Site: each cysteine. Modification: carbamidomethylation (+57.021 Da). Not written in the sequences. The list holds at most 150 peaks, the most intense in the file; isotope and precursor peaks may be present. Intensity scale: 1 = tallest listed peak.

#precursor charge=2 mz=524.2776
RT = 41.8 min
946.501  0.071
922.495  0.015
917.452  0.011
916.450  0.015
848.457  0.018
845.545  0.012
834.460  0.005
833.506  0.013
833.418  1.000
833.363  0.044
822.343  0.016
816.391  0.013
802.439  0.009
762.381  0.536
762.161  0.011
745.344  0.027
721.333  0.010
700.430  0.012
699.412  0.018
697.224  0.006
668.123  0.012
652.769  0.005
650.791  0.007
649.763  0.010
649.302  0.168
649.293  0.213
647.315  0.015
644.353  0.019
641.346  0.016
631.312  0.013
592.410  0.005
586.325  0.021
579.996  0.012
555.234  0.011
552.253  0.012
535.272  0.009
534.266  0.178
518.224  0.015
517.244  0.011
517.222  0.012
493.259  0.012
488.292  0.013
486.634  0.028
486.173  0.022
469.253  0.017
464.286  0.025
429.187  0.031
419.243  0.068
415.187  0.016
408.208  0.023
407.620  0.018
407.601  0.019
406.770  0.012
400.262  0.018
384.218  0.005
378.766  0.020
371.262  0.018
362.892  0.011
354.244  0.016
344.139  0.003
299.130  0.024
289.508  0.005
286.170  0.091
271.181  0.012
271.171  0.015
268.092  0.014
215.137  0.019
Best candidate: TLALDDMLR (confident)
PTMs: none
Molecular formula: C44H78N12O15S
Theoretical neutral mass: 1046.5430 Da
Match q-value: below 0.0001
Organism: Caulobacter vibrioides
Stretches of unproven order: M7-R9
Matched peaks: 215.137: b2+; 408.208: y7-H2O++; 419.243: y3+; 517.244: y4-NH3+; 534.266: y4+; 535.272: y4+ isotope; 649.293: y5+; 762.381: y6+; 816.391: y7-NH3+; 833.418: y7+; 946.501: y8+

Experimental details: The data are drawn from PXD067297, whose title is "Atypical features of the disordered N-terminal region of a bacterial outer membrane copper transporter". Sample organism: Caulobacter vibrioides NA1000. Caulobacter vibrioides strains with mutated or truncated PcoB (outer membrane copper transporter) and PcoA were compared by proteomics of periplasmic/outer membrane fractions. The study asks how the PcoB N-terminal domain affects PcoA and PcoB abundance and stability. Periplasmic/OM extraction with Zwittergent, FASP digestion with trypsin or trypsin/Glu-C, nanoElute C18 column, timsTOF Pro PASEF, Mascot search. Sample details: strain: NA1000; medium: PYE. The protease used was trypsin. MS used: timsTOF Pro.